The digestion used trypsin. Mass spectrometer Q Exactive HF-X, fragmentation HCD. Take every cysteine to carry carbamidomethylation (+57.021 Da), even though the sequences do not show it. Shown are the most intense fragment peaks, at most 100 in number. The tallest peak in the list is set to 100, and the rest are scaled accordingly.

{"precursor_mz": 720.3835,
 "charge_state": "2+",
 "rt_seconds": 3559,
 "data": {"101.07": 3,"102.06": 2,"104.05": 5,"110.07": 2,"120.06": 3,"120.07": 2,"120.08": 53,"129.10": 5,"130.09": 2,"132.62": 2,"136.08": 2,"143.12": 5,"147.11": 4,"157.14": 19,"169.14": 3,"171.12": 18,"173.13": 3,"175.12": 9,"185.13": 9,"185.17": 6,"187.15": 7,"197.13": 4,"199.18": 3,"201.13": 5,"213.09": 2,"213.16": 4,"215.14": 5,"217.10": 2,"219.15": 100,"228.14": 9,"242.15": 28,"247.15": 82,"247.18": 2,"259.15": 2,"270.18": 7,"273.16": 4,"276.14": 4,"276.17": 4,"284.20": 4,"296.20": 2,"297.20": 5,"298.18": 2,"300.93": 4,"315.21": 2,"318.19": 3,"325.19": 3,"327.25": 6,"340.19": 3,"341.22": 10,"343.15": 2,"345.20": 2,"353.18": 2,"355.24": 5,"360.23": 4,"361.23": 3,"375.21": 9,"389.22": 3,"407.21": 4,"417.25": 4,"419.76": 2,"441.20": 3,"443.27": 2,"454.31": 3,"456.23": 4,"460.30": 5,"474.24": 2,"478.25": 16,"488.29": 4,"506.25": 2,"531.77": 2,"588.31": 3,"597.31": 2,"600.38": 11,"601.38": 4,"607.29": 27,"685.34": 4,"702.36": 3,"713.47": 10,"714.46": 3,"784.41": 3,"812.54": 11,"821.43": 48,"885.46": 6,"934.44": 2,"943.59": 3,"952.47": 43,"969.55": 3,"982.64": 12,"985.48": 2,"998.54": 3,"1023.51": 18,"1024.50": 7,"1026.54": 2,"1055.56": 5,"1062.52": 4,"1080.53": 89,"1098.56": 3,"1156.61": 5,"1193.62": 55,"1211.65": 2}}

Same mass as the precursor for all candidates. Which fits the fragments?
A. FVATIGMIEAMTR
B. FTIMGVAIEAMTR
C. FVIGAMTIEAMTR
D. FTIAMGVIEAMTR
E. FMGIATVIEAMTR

Candidate C, FVIGAMTIEAMTR. Matches among the b and y ions: 9 for A, 5 for B, 15 for C, 5 for D and 5 for E.

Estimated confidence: confident, 99%
Assigned peaks: 102.06 = E immonium | 104.05 = M immonium | 120.08 = F immonium | 143.12 = internal IG-CO | 171.12 = internal IG | 175.12 = y1 | 185.17 = internal VI-CO | 187.15 = internal TI-CO | 197.13 = internal TI-H2O | 213.16 = internal VI | 215.14 = internal TI | 219.15 = a2 | 242.15 = internal IGA | 247.15 = b2 | 259.15 = y2-NH3 | 270.18 = internal VIG | 276.17 = y2 | 341.22 = internal VIGA | 360.23 = b3 | 407.21 = y3 | 417.25 = b4 | 478.25 = y4 | 488.29 = b5 | 531.77 = y10-H2O++ | 588.31 = y11-H2O++ | 597.31 = y11++ | 607.29 = y5 | 821.43 = y7 | 952.47 = y8 | 1023.51 = y9 | 1062.52 = y10-H2O | 1080.53 = y10 | 1193.62 = y11